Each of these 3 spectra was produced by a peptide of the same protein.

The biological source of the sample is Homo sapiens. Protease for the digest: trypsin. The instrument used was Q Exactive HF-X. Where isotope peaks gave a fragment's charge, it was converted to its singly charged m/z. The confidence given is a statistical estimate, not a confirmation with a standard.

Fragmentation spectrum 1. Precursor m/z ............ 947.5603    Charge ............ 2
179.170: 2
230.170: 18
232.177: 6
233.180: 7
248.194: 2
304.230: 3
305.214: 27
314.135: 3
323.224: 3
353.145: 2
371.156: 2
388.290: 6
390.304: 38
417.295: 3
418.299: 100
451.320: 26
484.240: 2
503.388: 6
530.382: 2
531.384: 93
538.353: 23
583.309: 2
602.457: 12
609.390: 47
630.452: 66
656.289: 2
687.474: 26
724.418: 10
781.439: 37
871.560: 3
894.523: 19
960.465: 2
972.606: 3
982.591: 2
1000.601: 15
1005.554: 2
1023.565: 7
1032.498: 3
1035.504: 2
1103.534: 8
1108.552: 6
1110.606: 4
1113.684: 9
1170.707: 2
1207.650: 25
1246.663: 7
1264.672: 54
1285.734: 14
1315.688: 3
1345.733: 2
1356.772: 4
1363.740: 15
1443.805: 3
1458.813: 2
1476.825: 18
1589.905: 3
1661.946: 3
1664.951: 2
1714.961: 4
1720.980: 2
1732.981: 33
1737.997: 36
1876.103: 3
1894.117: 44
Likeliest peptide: [TMTpro]-ILVGPSEIGDASK[TMTpro]
Estimated confidence: 99%
Ions assigned: whole tag 305.214; int(PSE) 314.135; int(GPSE) 371.156; a1 390.304; b1 418.299; y1 451.320; int(PSEIG) 484.240; a2 503.388; b2 531.384; y2 538.353; a3 602.457; y3 609.390; b3 630.452; b4 687.474; y4 724.418; y5 781.439; b6 871.560; y6 894.523; a7 972.606; b7-H2O 982.591; b7 1000.601; y7-H2O 1005.554; y7 1023.565; y8 1110.606; b8 1113.684; b9 1170.707; y9 1207.650; y10-H2O 1246.663; y10 1264.672; b10 1285.734; y11-H2O 1345.733; b11 1356.772; y11 1363.740; b12 1443.805; y12-H2O 1458.813; y12 1476.825; p 1894.117

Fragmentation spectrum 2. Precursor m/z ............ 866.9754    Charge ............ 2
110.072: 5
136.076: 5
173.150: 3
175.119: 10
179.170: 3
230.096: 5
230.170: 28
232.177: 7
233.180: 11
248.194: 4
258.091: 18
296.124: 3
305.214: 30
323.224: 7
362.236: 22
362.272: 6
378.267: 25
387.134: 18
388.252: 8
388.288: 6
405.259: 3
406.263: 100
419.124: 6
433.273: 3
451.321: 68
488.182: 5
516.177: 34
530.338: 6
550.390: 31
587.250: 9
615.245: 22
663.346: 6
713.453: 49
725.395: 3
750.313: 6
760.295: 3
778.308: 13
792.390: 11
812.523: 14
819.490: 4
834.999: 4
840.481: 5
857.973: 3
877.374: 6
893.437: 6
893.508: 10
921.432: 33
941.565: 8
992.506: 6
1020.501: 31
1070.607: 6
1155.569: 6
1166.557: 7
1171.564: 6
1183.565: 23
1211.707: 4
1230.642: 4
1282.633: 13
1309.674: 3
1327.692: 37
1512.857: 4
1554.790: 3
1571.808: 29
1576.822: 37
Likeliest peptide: [TMTpro]-TPC[Carbamidomethyl]EEVYVK[TMTpro]
Estimated confidence: 99%
Ions assigned: Imm-Y 136.076; int(PC[Carbamidomethyl]-CO) 230.096; int(PC[Carbamidomethyl]) 258.091; whole tag 305.214; a1 378.267; int(PC[Carbamidomethyl]E) 387.134; b1 406.263; int(C[Carbamidomethyl]EE) 419.124; y1 451.321; int(PC[Carbamidomethyl]EE) 516.177; y2 550.390; int(PC[Carbamidomethyl]EEV) 615.245; b3 663.346; y3 713.453; int(PC[Carbamidomethyl]EEVY) 778.308; b4 792.390; y4 812.523; p-H2O++ 857.973; a5 893.437; b5 921.432; y5 941.565; a6 992.506; b6 1020.501; y6 1070.607; a7 1155.569; b7 1183.565; y7 1230.642; b8 1282.633; y8-H2O 1309.674; y8 1327.692

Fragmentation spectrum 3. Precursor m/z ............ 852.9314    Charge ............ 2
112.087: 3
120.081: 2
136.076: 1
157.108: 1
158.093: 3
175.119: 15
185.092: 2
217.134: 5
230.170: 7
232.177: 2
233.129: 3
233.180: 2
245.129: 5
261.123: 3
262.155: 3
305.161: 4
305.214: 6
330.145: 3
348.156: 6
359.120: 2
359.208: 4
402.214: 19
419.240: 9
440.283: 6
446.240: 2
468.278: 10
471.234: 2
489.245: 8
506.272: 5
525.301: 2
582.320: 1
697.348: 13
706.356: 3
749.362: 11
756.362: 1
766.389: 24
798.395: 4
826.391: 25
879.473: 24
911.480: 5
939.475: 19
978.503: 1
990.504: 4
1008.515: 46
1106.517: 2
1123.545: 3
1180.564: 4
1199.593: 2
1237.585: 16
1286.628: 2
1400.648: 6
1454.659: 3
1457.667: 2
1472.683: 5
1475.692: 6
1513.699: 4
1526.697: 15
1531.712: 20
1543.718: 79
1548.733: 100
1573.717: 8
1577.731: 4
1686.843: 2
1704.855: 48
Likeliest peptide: [TMTpro]-YGGDEIPYSPFR
Estimated confidence: 99%
Ions assigned: Imm-R-NH3 112.087; Imm-F 120.081; Imm-Y 136.076; y1-H2O 157.108; y1-NH3 158.093; y1 175.119; int(SP) 185.092; int(PF-CO) 217.134; int(PY-CO) 233.129; int(PF) 245.129; int(PY) 261.123; y2-NH3 305.161; whole tag 305.214; int(PYS-H2O) 330.145; int(PYS) 348.156; int(GGDE) 359.120; y3-NH3 402.214; y3 419.240; a1 440.283; b1 468.278; y4-NH3 489.245; y4 506.272; b2 525.301; b3 582.320; b4 697.348; y6-NH3 749.362; y6 766.389; a5 798.395; b5 826.391; y7 879.473; a6 911.480; b6 939.475; y8-H2O 990.504; y8 1008.515; y9-NH3 1106.517; y9 1123.545; y10 1180.564; b8 1199.593; y11 1237.585; b9 1286.628; p 1704.855

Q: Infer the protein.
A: Filamin-C (FLNC, Q14315).